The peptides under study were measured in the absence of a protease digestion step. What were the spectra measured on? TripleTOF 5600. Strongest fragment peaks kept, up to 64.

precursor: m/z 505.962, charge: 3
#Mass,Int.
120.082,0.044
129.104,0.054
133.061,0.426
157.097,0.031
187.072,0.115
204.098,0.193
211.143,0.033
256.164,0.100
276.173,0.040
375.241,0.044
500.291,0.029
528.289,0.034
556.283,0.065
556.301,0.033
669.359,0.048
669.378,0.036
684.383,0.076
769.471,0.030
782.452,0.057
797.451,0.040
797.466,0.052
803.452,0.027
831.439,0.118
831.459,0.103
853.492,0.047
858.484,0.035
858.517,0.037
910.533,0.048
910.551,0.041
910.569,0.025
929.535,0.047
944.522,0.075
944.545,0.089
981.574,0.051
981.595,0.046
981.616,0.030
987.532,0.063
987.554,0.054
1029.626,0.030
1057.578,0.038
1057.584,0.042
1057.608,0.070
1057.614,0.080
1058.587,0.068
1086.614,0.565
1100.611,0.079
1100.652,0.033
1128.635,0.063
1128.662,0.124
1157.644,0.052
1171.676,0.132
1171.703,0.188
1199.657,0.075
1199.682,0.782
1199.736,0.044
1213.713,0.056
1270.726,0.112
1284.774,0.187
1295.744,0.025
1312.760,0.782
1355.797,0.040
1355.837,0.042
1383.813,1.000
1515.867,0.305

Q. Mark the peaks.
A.
133.061 → y1
204.098 → y2
157.097 → b2
256.164 → b3
858.484 → b8
1086.614 → b10
1199.682 → b11
1312.760 → b12
1383.813 → b13
187.072 → y2-NH3
797.451 → y7-NH3
853.492 → y8-H2O
684.383 → b7-H2O
1295.744 → b12-NH3
129.104 → a2
1284.774 → a12
500.291 → parent-NH3+++
1515.867 → parent
276.173 → int FK
375.241 → int VFK
120.082 → imm. F

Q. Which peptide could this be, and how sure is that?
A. VGVFKNGRVEIIAN
How sure: secure
Alternative assignments: none